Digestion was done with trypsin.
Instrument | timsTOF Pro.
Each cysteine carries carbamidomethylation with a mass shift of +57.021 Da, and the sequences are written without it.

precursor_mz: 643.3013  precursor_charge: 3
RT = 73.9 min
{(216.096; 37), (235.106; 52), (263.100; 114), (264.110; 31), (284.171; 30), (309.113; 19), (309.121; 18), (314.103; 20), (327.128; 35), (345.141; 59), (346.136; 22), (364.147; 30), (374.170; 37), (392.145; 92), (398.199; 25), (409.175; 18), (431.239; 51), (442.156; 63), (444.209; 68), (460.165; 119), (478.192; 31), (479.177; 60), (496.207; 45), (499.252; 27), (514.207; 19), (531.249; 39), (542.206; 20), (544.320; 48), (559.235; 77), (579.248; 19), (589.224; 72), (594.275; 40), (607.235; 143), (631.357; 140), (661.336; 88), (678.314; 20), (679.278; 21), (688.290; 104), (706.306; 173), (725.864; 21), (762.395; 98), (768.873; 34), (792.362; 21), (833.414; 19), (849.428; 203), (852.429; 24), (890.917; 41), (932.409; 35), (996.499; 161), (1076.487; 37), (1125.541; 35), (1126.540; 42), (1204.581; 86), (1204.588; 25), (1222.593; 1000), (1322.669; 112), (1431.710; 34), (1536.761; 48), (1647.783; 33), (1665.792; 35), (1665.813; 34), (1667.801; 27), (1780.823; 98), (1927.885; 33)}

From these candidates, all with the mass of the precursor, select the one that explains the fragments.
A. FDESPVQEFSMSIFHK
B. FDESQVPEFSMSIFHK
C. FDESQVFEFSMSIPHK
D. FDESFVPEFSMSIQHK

B, sequence FDESQVPEFSMSIFHK.

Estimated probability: 99%
Fragment ions:
mz,ion
216.096,internal SQ
235.106,a2
263.100,b2
284.171,y2
327.128,internal ESQ-H2O
345.141,internal ESQ
364.147,a3
374.170,internal PEF
392.145,b3
431.239,y3
444.209,internal ESQV
460.165,internal DESQ
479.177,b4
544.320,y4
589.224,b5-H2O
594.275,y15+++
607.235,b5
631.357,y5
661.336,y11++
678.314,a6
679.278,internal PEFSMS
688.290,b6-H2O
706.306,b6
762.395,y6
768.873,y13++
849.428,y7
890.917,y15++
932.409,b8
996.499,y8
1125.541,y9
1126.540,y9 13C
1204.581,y10-H2O
1222.593,y10
1431.710,y12-H2O
1536.761,y13
1647.783,y14-H2O
1665.792,y14
1780.823,y15
1927.885,p